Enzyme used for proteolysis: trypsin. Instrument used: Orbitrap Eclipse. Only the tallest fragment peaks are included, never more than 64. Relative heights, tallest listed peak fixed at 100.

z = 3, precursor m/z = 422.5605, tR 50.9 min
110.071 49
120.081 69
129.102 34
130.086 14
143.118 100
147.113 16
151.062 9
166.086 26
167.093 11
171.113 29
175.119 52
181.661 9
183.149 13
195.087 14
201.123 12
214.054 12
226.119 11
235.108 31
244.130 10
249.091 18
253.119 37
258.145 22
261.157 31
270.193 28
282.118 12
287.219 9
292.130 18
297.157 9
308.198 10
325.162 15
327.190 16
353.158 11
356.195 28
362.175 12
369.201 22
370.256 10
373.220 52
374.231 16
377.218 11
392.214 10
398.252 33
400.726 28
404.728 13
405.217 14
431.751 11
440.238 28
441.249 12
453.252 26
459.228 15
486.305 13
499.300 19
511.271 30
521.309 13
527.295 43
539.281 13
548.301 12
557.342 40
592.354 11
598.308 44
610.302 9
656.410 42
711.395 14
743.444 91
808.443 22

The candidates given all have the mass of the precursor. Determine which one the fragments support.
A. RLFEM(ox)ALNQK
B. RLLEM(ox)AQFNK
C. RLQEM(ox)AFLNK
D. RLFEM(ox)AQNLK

Best fit: C
Matched ions (b and y): 2 for A, 3 for B, 6 for C and 2 for D.

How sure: 99%
Annotated peaks:
120.08  imm(F)
129.10  y1-H2O
130.09  y1-NH3
147.11  y1
244.13  y2-NH3
261.16  y2
270.19  b2
370.26  a3
398.25  b3
499.30  a4
521.31  y4
527.30  b4
Further peaks fit a co-eluting peptide: TM(ox)IPPLSAAGHR (3+), giving y1 175.12, b2 249.09, b3 362.18, y3 369.20, y4 440.24, b4 459.23, y5 511.27, y6 598.31, y7 711.40, y8 808.44